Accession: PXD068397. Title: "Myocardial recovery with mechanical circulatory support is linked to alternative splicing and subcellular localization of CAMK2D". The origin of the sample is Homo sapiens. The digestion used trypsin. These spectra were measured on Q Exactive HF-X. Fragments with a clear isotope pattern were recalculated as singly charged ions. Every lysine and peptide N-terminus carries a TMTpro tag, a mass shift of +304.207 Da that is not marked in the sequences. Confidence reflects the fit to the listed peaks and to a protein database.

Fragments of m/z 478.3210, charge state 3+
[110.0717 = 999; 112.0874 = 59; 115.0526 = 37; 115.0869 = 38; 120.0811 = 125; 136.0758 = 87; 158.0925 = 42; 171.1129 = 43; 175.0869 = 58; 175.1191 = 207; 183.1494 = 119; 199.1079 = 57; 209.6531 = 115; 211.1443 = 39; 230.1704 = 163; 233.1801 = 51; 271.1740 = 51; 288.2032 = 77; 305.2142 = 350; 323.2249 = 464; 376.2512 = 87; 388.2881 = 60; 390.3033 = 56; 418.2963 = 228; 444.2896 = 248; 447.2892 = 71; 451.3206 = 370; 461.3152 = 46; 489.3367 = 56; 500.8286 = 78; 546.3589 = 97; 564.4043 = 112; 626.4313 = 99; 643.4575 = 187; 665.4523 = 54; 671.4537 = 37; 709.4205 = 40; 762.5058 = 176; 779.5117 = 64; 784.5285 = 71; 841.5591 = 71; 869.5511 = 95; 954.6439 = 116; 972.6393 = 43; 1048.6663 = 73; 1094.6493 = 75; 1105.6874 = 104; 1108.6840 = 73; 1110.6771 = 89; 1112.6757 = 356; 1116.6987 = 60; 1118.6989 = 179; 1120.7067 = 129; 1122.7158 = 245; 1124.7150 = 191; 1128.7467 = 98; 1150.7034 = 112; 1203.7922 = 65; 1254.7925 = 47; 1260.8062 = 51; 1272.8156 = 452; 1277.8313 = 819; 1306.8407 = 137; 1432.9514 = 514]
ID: RPIPTIK
Confidence: fairly high, 90%
PTMs: only the fixed ones
Elemental formula: C54[13C]14H119N13[15N]4O15
Precursor mass error: -0.8 ppm
Share of listed intensity explained: 23%
Backbone bonds with an ion: 5 of 6
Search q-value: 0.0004
Source protein: Dihydropyrimidine dehydrogenase [NADP(+)] (DPYD, Q12882)
Protein positions: 916-922
Species: Homo sapiens
Residues whose order the peaks leave open: P2-I3
Peaks accounted for: 112.0874 is imm. R-NH3; 271.1740 is b2-NH3++; 305.2142 is cleaved tag; 451.3206 is y1; 461.3152 is b1; 564.4043 is y2; 643.4575 is a3; 665.4523 is y3; 671.4537 is b3; 762.5058 is y4; 841.5591 is a5; 869.5511 is b5; 972.6393 is y6; 1432.9514 is precursor